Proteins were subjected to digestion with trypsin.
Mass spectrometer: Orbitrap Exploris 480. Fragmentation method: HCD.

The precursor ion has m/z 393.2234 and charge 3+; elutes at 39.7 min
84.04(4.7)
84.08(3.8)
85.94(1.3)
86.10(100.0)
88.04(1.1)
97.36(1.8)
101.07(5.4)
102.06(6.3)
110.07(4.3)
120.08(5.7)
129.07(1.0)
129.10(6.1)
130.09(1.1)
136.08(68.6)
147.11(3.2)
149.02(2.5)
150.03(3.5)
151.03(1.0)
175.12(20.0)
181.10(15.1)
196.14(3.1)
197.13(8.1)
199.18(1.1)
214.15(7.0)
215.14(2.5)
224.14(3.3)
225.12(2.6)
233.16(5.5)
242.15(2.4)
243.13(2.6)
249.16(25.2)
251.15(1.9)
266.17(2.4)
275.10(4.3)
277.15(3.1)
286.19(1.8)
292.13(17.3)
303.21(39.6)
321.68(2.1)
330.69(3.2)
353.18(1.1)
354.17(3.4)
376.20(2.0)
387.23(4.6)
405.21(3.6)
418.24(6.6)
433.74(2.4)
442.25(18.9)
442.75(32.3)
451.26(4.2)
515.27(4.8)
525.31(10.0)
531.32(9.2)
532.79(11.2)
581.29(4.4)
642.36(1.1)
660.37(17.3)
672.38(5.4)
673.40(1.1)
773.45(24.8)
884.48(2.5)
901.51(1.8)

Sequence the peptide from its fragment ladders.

Charge 3+ and m/z 393.2234 put the neutral mass of the precursor at 1176.648 Da.

With water plus a proton (19.018) as the starting point, the y ladder from the C-terminus reads:
y1 175.12: +156.10 = R
y2 303.21: +128.09 = K
y3 418.24: +115.03 = D
y4 531.32: +113.08 = L/I
y5 660.37: +129.05 = E
y6 773.45: +113.08 = L/I
y7 901.51: +128.06 = Q
From the last y ion to the intact peptide (MH+): 276.15 = a gap that could be L/I + Y

b ladder as read from the N-terminus, with a proton (1.007) as the base:
b2 277.15: +276.14 = a gap that could be L/I + Y
b3 405.21: +128.06 = Q

Combined: [276.14 Da]QLELDKR. These steps give only the mass of each gap. I and L are not distinguished.

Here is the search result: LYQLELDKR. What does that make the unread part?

The gap of 276.14 is LY, calculated 276.147.
The peptide's calculated mass is 1176.650 Da.

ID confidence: 99%
Fragment annotation: 175.12 y1+ | 303.21 y2+ | 418.24 y3+ | 531.32 y4+ | 266.17 y4++ | 660.37 y5+ | 330.69 y5++ | 773.45 y6+ | 387.23 y6++ | 901.51 y7+ | 451.26 y7++ | 532.79 y8++ | 277.15 b2+ | 405.21 b3+ | 286.19 y2-NH3+ | 642.36 y5-H2O+ | 321.68 y5-H2O++ | 884.48 y7-NH3+ | 442.25 y7-H2O++ | 442.75 y7-NH3++ | 249.16 a2+ | 214.15 internal-QL-CO | 215.14 internal-LE-CO | 225.12 internal-LE-H2O | 242.15 internal-QL | 243.13 internal-LE | 292.13 internal-YQ | 84.04 imm. E-H2O | 84.08 imm. K-NH3 | 86.10 imm. L/I | 88.04 imm. D | 101.07 imm. Q | 102.06 imm. E | 136.08 imm. Y